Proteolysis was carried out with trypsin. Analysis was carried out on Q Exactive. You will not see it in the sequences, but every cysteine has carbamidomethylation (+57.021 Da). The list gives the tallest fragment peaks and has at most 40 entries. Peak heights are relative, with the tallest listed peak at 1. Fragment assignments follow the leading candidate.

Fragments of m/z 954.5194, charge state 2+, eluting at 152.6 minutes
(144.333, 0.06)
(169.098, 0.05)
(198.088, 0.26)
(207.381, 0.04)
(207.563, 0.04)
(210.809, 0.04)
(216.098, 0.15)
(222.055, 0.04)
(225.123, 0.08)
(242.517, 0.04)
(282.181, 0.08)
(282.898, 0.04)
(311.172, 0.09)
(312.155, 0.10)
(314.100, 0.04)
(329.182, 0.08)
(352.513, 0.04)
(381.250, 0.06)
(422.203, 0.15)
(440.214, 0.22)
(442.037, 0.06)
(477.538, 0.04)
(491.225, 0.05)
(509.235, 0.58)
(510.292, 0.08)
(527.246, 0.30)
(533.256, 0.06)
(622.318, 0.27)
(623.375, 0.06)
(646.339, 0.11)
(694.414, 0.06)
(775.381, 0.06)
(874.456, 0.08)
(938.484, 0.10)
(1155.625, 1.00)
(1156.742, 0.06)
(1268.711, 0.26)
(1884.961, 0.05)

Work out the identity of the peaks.
internal-PA at 169.098; internal-SQ-H2O at 198.088; internal-SQ at 216.098; b2 at 225.123; internal-LPA at 282.181; internal-LSQ-H2O at 311.172; b3 at 312.155; internal-LSQ at 329.182; internal-PAIV at 381.250; b4-H2O at 422.203; b4 at 440.214; b5-H2O at 509.235; internal-PAIVE at 510.292; b5 at 527.246; y5 at 533.256; b6-H2O at 622.318; internal-PAIVEL at 623.375; y6 at 646.339; y7 at 775.381; y8 at 874.456; y11 at 1155.625; y12 at 1268.711

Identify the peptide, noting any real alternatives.
[-17.0265]-QLSQSLLPAIVELAEDAK (very high)